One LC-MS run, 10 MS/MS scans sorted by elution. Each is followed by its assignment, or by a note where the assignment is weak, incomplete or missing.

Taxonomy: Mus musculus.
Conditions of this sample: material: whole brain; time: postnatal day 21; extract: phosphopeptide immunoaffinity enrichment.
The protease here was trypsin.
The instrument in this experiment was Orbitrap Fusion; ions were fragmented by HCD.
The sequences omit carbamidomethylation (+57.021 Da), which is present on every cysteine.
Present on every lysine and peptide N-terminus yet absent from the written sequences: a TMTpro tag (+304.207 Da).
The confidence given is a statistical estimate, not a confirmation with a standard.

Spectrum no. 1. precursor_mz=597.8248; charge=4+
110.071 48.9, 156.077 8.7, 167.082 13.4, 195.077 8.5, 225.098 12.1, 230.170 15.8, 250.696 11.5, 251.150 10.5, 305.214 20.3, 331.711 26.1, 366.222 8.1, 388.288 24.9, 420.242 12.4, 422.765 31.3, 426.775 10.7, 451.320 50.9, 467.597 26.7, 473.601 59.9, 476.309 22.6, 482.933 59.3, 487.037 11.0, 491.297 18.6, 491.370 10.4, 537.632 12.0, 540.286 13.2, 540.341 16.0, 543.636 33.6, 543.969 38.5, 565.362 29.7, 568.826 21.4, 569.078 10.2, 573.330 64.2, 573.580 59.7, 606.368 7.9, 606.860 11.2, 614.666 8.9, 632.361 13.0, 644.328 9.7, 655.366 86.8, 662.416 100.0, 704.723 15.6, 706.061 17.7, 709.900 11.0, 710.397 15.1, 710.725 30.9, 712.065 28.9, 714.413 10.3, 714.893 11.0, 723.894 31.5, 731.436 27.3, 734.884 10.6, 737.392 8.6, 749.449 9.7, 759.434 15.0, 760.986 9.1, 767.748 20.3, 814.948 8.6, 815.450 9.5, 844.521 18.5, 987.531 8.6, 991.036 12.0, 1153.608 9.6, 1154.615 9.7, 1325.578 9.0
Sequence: DKVQDN(+0.98)HLS(+79.97)PNK
Probability correct: 85%
Other candidates: other (confidence 15%)
PTMs: deamidation on N6 and phosphorylation on S9 | Calculated monoisotopic mass: 2387.2668 Da | Protein's organism: Mus musculus
Peak annotations:
y1 451.320
y2 565.362
y3 662.416
y3 2+ 331.711
y6 2+ 540.286
b1 420.242
b2 2+ 426.775
b3 2+ 476.309
b4 2+ 540.341
b6 2+ 655.366
b7 2+ 723.894
b7 3+ 482.933
y4-H3PO4 731.436
y4-H3PO4 2+ 366.222
y5-H3PO4 844.521
y5-H3PO4 2+ 422.765
y6-H3PO4 2+ 491.297
b7-H2O 2+ 714.893
b9-H3PO4 2+ 814.948
precursor-H3PO4 4+ 573.330
internal HL 251.150
immonium H 110.071
intact tag 305.214
precursor-H3PO4 4+ M+1 573.580
b9-H3PO4 2+ M+1 815.450

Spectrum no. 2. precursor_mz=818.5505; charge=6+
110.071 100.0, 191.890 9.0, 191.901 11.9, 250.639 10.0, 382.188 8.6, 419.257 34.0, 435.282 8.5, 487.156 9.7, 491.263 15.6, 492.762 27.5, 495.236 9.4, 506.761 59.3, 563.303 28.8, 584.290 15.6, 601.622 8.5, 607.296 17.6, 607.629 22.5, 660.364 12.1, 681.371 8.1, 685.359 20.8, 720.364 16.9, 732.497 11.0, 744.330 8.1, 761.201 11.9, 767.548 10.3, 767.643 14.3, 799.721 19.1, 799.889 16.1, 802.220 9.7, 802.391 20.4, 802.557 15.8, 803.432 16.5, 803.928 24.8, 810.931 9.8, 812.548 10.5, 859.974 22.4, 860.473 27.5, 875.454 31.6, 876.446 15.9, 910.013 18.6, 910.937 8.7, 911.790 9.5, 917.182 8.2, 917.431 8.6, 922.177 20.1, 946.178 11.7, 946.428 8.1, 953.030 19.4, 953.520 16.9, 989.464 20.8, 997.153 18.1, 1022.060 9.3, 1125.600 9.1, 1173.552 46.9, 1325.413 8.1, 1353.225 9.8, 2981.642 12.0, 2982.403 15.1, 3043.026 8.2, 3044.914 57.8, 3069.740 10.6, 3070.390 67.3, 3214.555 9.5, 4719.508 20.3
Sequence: NPGSTNHIPFHEDS(+79.97)PCGSQNSSEHSVIKPSPGDSSGNLSR at M+1
Probability correct: 50%
Other candidates: NPGSTNHIPFHEDSPCGSQNSS(+79.97)EHSVIKPSPGDSSGNLSR at M+1 (confidence 10%); NPGSTNHIPFHEDSPCGS(+79.97)QNSSEHSVIKPSPGDSSGNLSR at M+1 (confidence 10%); NPGSTNHIPFHEDSPCGSQNS(+79.97)SEHSVIKPSPGDSSGNLSR at M+1 (confidence 10%); other (confidence 20%)
Positional isomers that this scan does not fully resolve.
Peak annotations for the first candidate:
y7 720.364
y10 989.464
y10 2+ 495.236
y12 1173.552
y13 2+ 803.432
y14 2+ 859.974
y16 2+ 953.030
y17 3+ 681.371
b1 419.257
b4 660.364
b6 875.454
b7 2+ 506.761
b8 1125.600
b8 2+ 563.303
b10 2+ 685.359
b13 3+ 584.290
internal PFH 382.188
internal SVIK 732.497
immonium H 110.071
y13 2+ M+1 803.928
y14 2+ M+1 860.473

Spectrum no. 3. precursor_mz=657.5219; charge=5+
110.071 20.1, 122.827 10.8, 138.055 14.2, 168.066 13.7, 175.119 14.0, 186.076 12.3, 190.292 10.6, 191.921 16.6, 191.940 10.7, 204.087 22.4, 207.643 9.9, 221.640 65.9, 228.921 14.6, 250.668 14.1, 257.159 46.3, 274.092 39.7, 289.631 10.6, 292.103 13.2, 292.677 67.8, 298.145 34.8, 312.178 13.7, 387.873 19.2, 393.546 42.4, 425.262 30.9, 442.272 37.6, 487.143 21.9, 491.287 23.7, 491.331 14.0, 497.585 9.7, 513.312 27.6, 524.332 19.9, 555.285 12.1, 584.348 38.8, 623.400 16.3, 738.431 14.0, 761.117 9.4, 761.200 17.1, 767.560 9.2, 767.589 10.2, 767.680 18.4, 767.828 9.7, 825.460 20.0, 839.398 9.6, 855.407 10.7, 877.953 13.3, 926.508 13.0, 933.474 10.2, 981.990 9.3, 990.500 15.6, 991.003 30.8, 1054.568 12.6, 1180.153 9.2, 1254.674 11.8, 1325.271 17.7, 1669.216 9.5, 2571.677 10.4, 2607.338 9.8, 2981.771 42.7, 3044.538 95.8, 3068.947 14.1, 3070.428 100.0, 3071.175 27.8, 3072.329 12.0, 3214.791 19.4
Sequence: HAAPSSNAS(+79.97)PPEGFASHSLQTSDVVIHR
Probability correct: 40%
Other candidates: HAAPSS(+79.97)NASPPEGFASHSLQTSDVVIHR (confidence 30%); HAAPS(+79.97)SNASPPEGFASHSLQTSDVVIHR (confidence 25%)
Positional isomers that this scan does not fully resolve.
Peak annotations for the first candidate:
y1 175.119
y2 312.178
y3 425.262
y4 524.332
y5 623.400
y6 738.431
y7 825.460
y8 926.508
y9 1054.568
y11 1254.674
y18 2+ 990.500
y23 3+ 839.398
b1 442.272
b1 2+ 221.640
b2 513.312
b2 2+ 257.159
b3 584.348
b3 2+ 292.677
y18-NH3 2+ 981.990
b9-H3PO4 2+ 555.285
immonium H 110.071
y18 2+ M+1 991.003

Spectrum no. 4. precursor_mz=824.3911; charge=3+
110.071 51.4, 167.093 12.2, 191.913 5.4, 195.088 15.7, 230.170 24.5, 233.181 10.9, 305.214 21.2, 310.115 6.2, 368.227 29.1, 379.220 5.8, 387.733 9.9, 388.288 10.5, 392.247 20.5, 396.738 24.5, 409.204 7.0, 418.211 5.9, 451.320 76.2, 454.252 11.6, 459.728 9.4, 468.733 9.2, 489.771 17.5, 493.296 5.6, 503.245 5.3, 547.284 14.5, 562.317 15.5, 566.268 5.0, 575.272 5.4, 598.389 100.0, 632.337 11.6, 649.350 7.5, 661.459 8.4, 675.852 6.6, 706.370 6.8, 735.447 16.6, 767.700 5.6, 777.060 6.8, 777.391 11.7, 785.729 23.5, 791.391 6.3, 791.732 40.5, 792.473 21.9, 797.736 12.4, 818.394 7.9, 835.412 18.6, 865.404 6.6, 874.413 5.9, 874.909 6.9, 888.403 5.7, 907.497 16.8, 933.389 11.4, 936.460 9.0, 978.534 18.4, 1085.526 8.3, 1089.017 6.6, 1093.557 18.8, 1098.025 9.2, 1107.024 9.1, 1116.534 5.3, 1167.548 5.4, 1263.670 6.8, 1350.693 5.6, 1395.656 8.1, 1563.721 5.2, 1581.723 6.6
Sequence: STS(+79.97)SGETSSGLDADGHFK
Probability correct: 60%
Other candidates: STSS(+79.97)GETSSGLDADGHFK (confidence 35%)
Positional isomers that this scan does not fully resolve.
Protein's organism: Mus musculus
Peak annotations for the first candidate:
y1 451.320
y2 598.389
y3 735.447
y3 2+ 368.227
y4 792.473
y4 2+ 396.738
y5 907.497
y5 2+ 454.252
y6 978.534
y6 2+ 489.771
y7 1093.557
y7 2+ 547.284
y9 1263.670
y9 2+ 632.337
y10 1350.693
y10 2+ 675.852
b1 392.247
b2 493.296
b6 933.389
b3-H3PO4 562.317
b4-H3PO4 649.350
b5-H3PO4 706.370
b6-H3PO4 835.412
b7-H3PO4 936.460
b10-H3PO4 1167.548
b12-H3PO4 1395.656
b14-H3PO4 1581.723
b16-H3PO4 2+ 888.403
precursor-H3PO4 3+ 791.732
precursor-H2O 3+ 818.394
internal GH-CO 167.093
internal GH 195.088
internal DGH 310.115
immonium H 110.071
intact tag 305.214

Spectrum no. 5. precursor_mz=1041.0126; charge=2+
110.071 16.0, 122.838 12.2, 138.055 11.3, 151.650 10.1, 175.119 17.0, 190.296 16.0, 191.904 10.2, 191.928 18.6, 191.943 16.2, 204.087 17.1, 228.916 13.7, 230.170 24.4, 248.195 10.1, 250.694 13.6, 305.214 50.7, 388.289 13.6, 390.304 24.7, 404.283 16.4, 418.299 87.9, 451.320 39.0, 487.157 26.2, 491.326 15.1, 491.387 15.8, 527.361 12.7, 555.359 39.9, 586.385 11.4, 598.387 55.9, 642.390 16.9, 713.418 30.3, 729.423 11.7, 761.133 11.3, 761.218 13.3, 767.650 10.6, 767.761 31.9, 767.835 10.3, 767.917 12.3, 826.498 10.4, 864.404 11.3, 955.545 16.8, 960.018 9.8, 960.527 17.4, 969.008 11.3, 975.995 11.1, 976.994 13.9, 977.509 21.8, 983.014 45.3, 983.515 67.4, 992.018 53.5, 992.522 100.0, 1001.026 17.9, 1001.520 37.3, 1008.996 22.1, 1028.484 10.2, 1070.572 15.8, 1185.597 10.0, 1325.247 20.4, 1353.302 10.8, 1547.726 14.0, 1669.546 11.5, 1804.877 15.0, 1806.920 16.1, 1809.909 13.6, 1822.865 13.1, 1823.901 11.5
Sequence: IHSSS(+79.97)DDEIDFK
Probability correct: 95%
Other candidates: n/a
PTMs: phosphorylation on S5 | Calculated monoisotopic mass: 2080.0011 Da
Peak annotations:
y1 451.320
y2 598.387
y3 713.418
y4 826.498
y5 955.545
y6 1070.572
y7 1185.597
b1 418.299
b2 555.359
b3 642.390
b4 729.423
a1 390.304
a2 527.361
precursor-H3PO4 2+ 992.018
immonium H 110.071
intact tag 305.214
precursor-H3PO4 2+ M+1 992.522

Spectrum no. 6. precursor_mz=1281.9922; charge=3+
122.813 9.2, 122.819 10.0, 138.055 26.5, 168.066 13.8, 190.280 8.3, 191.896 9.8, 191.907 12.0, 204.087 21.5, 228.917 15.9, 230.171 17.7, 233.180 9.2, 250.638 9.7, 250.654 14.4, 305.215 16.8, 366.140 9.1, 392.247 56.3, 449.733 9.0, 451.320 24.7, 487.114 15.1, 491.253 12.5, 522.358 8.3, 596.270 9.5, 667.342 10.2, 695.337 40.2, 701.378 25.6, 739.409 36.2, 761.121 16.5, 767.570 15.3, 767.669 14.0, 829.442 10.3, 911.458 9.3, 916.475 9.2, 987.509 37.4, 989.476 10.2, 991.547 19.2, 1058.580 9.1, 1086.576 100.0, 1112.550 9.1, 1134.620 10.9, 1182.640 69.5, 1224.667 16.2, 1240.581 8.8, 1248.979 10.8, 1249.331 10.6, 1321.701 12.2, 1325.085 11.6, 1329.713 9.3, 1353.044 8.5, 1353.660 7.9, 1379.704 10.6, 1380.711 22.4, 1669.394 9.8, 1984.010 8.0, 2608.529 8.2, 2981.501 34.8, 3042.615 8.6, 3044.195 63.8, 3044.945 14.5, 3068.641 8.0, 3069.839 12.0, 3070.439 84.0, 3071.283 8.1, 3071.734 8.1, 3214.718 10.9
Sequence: SPPDQSAVPNT(+79.97)PPSTPVKLEEAGDGCAK at M+2
Probability correct: 98%
Other candidates: n/a
PTMs: phosphorylation on T11 | Calculated monoisotopic mass: 3840.9427 Da
Peak annotations:
y1 451.320
y2 522.358
y4 739.409
y6 911.458
y9 1240.581
y10 1353.660
y13 2+ 991.547
y17 2+ 1182.640
b1 392.247
b4 701.378
b5 829.442
b6 916.475
b7 987.509
b8 1086.576
y20-H3PO4 2+ 1329.713
b11-H3PO4 1380.711
a8 1058.580
internal PPDQSA 596.270
intact tag 305.215

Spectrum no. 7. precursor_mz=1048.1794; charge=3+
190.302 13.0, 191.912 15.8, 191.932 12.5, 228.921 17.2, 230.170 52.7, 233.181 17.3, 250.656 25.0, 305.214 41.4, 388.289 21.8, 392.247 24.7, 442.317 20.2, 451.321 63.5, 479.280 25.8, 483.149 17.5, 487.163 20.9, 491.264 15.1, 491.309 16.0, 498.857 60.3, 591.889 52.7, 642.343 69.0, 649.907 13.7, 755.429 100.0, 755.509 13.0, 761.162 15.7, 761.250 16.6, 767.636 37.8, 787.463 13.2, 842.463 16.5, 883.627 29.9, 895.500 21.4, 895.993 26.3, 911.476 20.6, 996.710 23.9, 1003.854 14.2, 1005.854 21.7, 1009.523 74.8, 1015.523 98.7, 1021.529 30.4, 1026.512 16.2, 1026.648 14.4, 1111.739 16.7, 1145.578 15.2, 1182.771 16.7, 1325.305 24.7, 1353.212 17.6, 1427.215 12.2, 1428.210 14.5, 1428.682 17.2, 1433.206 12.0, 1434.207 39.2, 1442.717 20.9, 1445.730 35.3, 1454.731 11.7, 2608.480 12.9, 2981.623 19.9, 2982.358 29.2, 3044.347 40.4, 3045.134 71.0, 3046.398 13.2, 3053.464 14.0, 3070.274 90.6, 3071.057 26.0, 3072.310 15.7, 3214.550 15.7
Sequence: SSYISS(+79.97)DNDSEFEDADIKK
Probability correct: 95%
Other candidates: n/a
PTMs: phosphorylation on S6 | Calculated monoisotopic mass: 3141.5213 Da | Protein's organism: Mus musculus
Peak annotations:
y1 451.321
y2 883.627
y2 2+ 442.317
y3 996.710
y3 2+ 498.857
y4 1111.739
y5 1182.771
y5 2+ 591.889
y8 2+ 787.463
y10 2+ 895.500
b1 392.247
b2 479.280
b3 642.343
b4 755.429
b5 842.463
y15-H3PO4 2+ 1145.578
b6-H3PO4 911.476
b7-H3PO4 1026.512
precursor-H3PO4 3+ 1015.523
internal ISS(+79.97)D 483.149
intact tag 305.214

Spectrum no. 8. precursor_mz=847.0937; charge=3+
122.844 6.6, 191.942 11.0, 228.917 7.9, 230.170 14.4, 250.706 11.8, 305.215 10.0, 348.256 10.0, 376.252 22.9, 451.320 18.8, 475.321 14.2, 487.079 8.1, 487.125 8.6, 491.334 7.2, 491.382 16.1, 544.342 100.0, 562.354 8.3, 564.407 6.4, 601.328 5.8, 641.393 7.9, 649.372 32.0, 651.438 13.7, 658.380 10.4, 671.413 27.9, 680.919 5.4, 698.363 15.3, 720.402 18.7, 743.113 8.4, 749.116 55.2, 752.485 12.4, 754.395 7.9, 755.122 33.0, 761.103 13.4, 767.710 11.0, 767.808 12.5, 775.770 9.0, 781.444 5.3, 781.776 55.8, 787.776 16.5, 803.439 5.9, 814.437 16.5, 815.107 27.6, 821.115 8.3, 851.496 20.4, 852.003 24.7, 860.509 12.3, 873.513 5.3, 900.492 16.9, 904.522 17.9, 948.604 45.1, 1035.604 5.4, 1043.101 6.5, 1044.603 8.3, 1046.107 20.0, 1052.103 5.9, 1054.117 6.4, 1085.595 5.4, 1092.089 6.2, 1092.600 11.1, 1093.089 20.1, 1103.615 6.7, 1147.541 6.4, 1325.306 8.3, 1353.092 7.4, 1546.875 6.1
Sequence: AVS(+79.97)PPPS(+79.97)PRAS(+79.97)PVTSLK
Probability correct: 98%
Other candidates: n/a
PTMs: phosphorylation on S3, phosphorylation on S7 and phosphorylation on S11 | Calculated monoisotopic mass: 2538.2547 Da | Protein's organism: Mus musculus
Peak annotations:
y1 451.320
y2 564.407
y3 651.438
y4 752.485
y6 948.604
y10 2+ 720.402
b1 376.252
b2 475.321
y10-H3PO4 2+ 671.413
y12-H3PO4 2+ 803.439
y14-H3PO4 2+ 900.492
b3-H3PO4 544.342
b4-H3PO4 641.393
a1 348.256
precursor-H3PO4 3+ 814.437
intact tag 305.215

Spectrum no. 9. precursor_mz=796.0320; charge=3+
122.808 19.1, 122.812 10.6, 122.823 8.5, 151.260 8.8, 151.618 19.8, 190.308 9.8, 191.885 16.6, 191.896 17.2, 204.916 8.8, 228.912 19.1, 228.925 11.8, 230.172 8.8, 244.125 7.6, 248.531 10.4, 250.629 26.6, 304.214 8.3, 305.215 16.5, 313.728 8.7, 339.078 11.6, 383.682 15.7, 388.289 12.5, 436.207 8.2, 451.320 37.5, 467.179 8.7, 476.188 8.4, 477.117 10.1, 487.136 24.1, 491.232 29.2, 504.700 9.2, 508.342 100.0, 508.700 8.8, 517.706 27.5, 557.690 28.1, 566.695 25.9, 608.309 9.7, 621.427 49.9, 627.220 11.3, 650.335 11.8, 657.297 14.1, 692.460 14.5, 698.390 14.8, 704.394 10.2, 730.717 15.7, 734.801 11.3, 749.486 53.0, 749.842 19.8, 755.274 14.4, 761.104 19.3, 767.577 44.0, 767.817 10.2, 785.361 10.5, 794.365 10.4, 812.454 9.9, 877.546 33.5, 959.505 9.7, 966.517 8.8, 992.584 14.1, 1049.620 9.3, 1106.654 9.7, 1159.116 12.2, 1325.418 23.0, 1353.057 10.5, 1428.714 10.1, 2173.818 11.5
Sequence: RSSS(+79.97)S(+79.97)T(+79.97)MLDGAGALGK
Probability correct: 30%
Other candidates: RS(+79.97)SSS(+79.97)T(+79.97)MLDGAGALGK (confidence 20%); RSS(+79.97)SS(+79.97)T(+79.97)MLDGAGALGK (confidence 20%); RSS(+79.97)S(+79.97)S(+79.97)TMLDGAGALGK (confidence 5%); other (confidence 25%)
Positional isomers that this scan does not fully resolve.
Peak annotations for the first candidate:
y1 451.320
y2 508.342
y3 621.427
y4 692.460
y5 749.486
y7 877.546
b9 2+ 755.274
b4-H3PO4 704.394
b4-NH3 785.361
b5-H3PO4 2+ 436.207
b5-H2O 2+ 476.188
b6-H2O 2+ 566.695
b10-H3PO4 2+ 734.801
intact tag 305.215

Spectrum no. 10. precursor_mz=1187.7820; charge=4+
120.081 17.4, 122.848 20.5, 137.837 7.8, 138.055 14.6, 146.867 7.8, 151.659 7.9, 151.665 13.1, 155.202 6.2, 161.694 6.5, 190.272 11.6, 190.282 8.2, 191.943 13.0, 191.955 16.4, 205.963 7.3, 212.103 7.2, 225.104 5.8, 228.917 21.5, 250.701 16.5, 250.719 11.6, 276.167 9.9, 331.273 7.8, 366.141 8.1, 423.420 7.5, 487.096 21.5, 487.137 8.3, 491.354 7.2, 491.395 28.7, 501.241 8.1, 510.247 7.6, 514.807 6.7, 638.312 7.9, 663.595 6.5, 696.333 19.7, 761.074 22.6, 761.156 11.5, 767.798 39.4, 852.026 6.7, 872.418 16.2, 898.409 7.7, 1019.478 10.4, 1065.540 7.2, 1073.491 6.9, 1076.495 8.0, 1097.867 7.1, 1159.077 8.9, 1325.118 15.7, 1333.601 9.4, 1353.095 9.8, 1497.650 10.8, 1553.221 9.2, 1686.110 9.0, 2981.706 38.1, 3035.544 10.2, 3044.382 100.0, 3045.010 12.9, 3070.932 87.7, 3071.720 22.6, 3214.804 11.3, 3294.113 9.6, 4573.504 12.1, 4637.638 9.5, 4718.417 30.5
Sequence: M(+15.99)ADSFFGADAILES(+79.97)PDDFSQHDQDKS(+79.97)PLSDSGFETR at M+1
Probability correct: 25%
Other candidates: M(+15.99)ADSFFGADAILES(+79.97)PDDFSQHDQDKSPLS(+79.97)DSGFETR at M+1 (confidence 10%); M(+15.99)ADSFFGADAILESPDDFSQHDQDKS(+79.97)PLS(+79.97)DSGFETR at M+1 (confidence 10%); M(+15.99)ADSFFGADAILESPDDFS(+79.97)QHDQDKS(+79.97)PLSDSGFETR at M+1 (confidence 5%); other (confidence 50%)
Positional isomers that this scan does not fully resolve.
Peak annotations for the first candidate:
y2 276.167
y6 696.333
b3 638.312
b5 872.418
b6 1019.478
b7 1076.495
b10 1333.601
immonium F 120.081